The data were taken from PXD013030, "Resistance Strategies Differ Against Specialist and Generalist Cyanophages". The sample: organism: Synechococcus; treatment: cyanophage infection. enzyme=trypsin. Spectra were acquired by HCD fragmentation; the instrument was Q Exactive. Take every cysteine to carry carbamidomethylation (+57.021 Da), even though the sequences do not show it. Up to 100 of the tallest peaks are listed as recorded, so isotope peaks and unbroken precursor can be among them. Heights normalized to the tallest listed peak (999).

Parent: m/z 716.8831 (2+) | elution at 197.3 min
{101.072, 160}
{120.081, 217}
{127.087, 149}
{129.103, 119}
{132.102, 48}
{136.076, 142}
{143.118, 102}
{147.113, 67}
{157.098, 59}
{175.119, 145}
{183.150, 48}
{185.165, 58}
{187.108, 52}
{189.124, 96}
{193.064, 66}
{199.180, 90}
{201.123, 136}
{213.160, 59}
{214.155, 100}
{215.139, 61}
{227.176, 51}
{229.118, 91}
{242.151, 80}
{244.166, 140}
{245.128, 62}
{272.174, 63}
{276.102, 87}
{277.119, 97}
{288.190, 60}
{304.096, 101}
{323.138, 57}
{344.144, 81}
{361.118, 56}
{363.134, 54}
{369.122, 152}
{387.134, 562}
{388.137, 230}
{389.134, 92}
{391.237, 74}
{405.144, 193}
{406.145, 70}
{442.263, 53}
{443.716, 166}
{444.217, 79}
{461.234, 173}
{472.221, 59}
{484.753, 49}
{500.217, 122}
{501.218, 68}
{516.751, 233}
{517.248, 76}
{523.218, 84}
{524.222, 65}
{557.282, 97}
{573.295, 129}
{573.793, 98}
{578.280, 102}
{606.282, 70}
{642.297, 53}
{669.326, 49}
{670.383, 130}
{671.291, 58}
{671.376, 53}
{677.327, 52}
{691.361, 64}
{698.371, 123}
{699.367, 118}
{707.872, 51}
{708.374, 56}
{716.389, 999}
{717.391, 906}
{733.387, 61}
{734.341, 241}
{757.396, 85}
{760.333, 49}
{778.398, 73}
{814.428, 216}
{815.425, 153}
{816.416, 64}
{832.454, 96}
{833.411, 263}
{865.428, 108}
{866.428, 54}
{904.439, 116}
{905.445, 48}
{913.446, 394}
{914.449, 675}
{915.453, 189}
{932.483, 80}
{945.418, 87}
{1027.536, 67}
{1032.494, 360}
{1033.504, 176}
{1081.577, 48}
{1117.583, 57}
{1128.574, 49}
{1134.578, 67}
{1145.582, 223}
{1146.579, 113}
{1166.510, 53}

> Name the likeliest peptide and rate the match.
1. RVWDLSM[Oxidation]QLVGL (prob. 99%)

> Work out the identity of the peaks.
immonium Q 101.072
y1 132.102
y2 189.124
y3 288.190
b3 442.263
b7-18^2 443.716
b7-18^2+i 444.217
b8^2 516.751
b8^2+i 517.248
b4 557.282
b9^2 573.295
b9^2+i 573.793
parent-18^2 707.872
parent-17^2 708.374
b6 757.396
b7 904.439
b7+i 905.445
b8 1032.494
b8+i 1033.504
b9-64 1081.577
a9 1117.583
b9-17 1128.574
b9 1145.582
b9+i 1146.579